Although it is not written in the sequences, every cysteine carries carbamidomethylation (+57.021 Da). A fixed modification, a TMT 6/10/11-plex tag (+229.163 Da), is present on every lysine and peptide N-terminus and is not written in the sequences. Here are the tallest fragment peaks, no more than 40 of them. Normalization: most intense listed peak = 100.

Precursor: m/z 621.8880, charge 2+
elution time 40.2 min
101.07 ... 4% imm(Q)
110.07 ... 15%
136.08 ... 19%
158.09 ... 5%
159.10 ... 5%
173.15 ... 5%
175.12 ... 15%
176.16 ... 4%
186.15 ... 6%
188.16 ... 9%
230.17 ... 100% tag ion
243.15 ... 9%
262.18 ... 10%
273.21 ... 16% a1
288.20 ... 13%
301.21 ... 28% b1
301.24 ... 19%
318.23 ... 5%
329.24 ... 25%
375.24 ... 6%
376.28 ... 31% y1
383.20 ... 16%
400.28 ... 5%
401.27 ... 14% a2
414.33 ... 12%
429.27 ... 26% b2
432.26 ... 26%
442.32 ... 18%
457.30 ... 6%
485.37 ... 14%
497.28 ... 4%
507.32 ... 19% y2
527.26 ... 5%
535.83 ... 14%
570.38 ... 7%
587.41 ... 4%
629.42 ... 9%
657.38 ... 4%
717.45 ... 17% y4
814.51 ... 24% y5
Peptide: AQPPLMK
ID confidence: 0.95
PTMs: only the fixed ones; Theoretical neutral mass: 1241.7572 Da; Error: +3.4 ppm; Share of listed intensity explained: 47%; Backbone bonds with an ion: 5 of 6; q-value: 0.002; Source protein: Actin-related protein 10 (Actr10, Q9QZB7); Residues: 404-410; Observed mass: 1241.761 Da; Order not fixed by the main ion series: P4-L5

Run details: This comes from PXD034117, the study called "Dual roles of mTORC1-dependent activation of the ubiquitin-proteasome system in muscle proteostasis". The sample originates from Mus musculus. Experimental condition: material: skeletal muscle. The sample was digested using trypsin. The experiment used Q Exactive HF as its mass spectrometer.